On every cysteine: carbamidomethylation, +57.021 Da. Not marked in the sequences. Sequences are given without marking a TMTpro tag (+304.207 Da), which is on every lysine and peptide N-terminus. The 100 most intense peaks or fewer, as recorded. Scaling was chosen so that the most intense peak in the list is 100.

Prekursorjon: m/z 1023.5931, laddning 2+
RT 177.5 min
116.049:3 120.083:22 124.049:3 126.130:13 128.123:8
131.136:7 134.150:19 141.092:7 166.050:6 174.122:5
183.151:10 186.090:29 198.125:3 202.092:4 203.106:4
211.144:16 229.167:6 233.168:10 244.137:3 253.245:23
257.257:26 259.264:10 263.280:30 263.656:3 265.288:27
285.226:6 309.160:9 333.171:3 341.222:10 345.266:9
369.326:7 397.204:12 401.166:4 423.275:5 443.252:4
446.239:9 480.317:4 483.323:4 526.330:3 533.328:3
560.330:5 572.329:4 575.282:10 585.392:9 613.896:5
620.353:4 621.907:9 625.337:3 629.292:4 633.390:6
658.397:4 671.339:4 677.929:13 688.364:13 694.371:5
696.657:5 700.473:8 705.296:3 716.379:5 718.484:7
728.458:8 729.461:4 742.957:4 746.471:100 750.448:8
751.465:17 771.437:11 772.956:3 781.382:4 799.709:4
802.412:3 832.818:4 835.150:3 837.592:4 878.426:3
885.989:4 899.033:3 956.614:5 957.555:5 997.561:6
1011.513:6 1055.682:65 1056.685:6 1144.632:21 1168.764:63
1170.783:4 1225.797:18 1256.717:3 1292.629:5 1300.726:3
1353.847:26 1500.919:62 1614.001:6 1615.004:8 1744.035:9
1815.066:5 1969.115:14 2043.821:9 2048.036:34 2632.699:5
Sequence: IQSIPLVIGQFLEAVD (confidence 99%)
Mods: only the fixed ones; Chemical formula: C89[13C]7H157N19[15N]2O27; Cleavages seen: 9 of 15; Precursor neutral mass: 2045.172 Da; Termini: one end was not made by the enzyme
Fragment ions: 120.083 F immonium, 126.130 reporter ion, 128.123 reporter ion, 131.136 reporter ion, 134.150 reporter ion, 446.239 int(IGQF), 480.317 int(PLVIG), 633.390 b3, 718.484 a4, 728.458 b4-H2O, 729.461 b4-H2O M+1, 746.471 b4, 878.426 y8, 956.614 b6, 1055.682 b7, 1056.685 b7 M+1, 1168.764 b8, 1225.797 b9, 1300.726 y12, 1353.847 b10, 1500.919 b11, 1614.001 b12, 1615.004 b12 M+1

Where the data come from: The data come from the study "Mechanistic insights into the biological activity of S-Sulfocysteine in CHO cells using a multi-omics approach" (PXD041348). Sample organism: Cricetulus griseus. Sample details: run type: fraction series; strain: CHO-K1 GS; material: cells; extract: tryptic peptides, high pH reversed-phase fraction; fraction: fraction 4. The protease here was trypsin. Run on timsTOF Pro.